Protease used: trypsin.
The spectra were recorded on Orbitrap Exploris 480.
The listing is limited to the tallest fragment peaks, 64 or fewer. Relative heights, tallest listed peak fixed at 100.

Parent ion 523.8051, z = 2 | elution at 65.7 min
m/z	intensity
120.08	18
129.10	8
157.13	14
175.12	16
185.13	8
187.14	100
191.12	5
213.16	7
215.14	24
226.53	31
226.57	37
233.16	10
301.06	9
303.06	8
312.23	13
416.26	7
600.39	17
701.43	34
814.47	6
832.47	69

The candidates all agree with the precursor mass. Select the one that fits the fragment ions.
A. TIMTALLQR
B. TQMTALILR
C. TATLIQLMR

A: TIMTALLQR.

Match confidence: 99%
Peak identities:
- int AL-CO, 157.13
- y1, 175.12
- int AL, 185.13
- a2, 187.14
- b2, 215.14
- y3, 416.26
- y5, 600.39
- y6, 701.43
- y7-H2O, 814.47
- y7, 832.47